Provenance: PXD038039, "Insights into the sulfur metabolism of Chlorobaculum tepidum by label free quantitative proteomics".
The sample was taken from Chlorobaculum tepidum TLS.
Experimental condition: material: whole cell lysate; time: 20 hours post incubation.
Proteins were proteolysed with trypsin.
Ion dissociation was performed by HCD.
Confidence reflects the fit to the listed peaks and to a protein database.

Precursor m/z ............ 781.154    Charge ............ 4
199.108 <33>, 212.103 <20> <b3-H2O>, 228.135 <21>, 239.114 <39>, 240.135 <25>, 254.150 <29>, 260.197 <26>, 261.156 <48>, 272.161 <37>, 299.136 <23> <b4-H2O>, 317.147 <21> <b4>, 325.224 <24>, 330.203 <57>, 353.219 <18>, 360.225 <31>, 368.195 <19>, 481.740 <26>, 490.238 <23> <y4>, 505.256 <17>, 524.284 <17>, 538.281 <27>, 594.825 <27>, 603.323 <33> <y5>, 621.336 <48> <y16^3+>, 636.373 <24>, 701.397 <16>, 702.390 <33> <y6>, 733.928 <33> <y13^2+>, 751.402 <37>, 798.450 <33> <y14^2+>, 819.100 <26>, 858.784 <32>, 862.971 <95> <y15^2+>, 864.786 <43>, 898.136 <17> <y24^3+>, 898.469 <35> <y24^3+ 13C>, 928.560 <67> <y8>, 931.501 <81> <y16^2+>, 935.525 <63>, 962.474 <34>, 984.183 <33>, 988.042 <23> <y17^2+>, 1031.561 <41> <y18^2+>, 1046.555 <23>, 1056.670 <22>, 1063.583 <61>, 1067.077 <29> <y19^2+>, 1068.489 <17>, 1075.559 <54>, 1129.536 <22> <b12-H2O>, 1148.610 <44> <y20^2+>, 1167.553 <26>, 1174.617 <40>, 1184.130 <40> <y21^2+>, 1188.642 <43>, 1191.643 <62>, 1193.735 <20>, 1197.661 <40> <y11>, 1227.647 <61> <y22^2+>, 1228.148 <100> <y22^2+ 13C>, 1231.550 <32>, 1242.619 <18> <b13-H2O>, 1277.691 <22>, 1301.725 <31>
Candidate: ATGSITHSAYASLHEELRPGDLLVLNNSR - near certain, 99%
Molecular formula: C134H217N41O45
Monoisotopic mass: 3120.5952 Da
Explained intensity: 43%
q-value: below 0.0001
Order taken from the database: A1-S4, T6-H7, L17-R18, P19-D21, N26-R29
Probable second peptide in the scan: IGTVQQAIDYIVNK/2 at m/z 781.43, with y2 261.156, b3 272.161, y3 360.225, y5 636.373, y6 751.402, y8 935.525, y9 1063.583, y10 1191.643